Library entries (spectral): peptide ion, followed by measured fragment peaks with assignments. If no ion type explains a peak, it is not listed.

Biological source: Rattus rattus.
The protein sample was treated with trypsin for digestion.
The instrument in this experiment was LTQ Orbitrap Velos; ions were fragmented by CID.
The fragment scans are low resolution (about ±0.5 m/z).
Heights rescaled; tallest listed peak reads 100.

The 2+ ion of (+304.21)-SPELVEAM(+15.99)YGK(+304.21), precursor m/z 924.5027
392.3 = 65 [b1]; 393.4 = 6 [b1 13C]; 451.4 = 17 [y1]; 508.4 = 18 [y2]; 600.4 = 7 [b3-H2O]
618.4 = 26 [b3]; 619.4 = 5 [b3 13C]; 671.5 = 28 [y3]; 672.5 = 4 [y3 13C]; 703.4 = 8 [a4]
731.5 = 27 [b4]; 732.5 = 8 [b4 13C]; 812.6 = 9 [b5-H2O]; 818.5 = 17 [y4]; 830.6 = 42 [b5]
831.6 = 12 [b5 13C]; 889.6 = 31 [y5]; 890.6 = 10 [y5 13C]; 959.6 = 34 [b6]; 960.6 = 9 [b6 13C]
1000.6 = 8 [y6-H2O]; 1018.6 = 42 [y6]; 1019.7 = 11 [y6 13C]; 1030.6 = 24 [b7]; 1031.7 = 10 [b7 13C]
1117.6 = 17 [y7]; 1177.7 = 8 [b8]; 1230.7 = 15 [y8]; 1340.7 = 12 [b9]; 1397.8 = 8 [b10]
1456.8 = 100 [y10]; 1457.8 = 58 [y10 13C]
Posterior probability: 99%

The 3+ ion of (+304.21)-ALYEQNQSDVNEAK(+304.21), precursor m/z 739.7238
376.3 = 19 [b1]; 383.3 = 3 [y4++]; 451.4 = 52 [y1]; 452.3 = 8 [y1 13C]; 461.5 = 3 [a2]
489.4 = 31 [b2]; 522.4 = 77 [y2]; 523.3 = 15 [y2 13C]; 533.9 = 4 [y7++]; 576.5 = 28 [b7++]
597.9 = 3 [y8++]; 620.0 = 22 [b8++]; 633.4 = 10 [y3-H2O]; 651.5 = 25 [y3]; 652.4 = 39 [b3]
653.4 = 8 [b3 13C]; 677.6 = 41 [b9++]; 747.5 = 4 [y4-H2O]; 748.5 = 13 [y4-NH3]; 749.6 = 6 [y4-NH3 13C]
765.5 = 87 [y4]; 766.5 = 26 [y4 13C]; 781.5 = 20 [b4]; 782.6 = 7 [b4 13C]; 848.7 = 100 [b12++]
864.7 = 16 [y5 or y12++]; 884.2 = 12 [b13++]; 909.6 = 24 [b5]; 910.6 = 10 [b5 13C]; 962.6 = 6 [y6-NH3]
979.6 = 16 [y6]; 980.6 = 6 [y6 13C]; 1023.6 = 12 [b6]; 1024.6 = 4 [b6 13C]; 1066.6 = 11 [y7]
1067.6 = 4 [y7 13C]; 1151.6 = 13 [b7]; 1152.6 = 7 [b7 13C]; 1238.6 = 4 [b8]; 1353.6 = 10 [b9]
1354.6 = 5 [b9 13C]; 1452.7 = 12 [b10]; 1453.8 = 9 [b10 13C]
Posterior probability: 99%

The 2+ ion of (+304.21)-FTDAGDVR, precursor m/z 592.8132
175.1 = 9 [y1]; 257.3 = 5 [y2-NH3]; 274.3 = 100 [y2]; 452.3 = 10 [b1]; 453.4 = 2 [b1 13C]
517.3 = 14 [y5]; 518.3 = 5 [y5 13C]; 668.5 = 16 [b3]; 669.4 = 6 [b3 13C]; 733.4 = 4 [y7]
734.5 = 2 [y7 13C]; 911.6 = 41 [b6]; 912.5 = 16 [b6 13C]
Posterior probability: 99%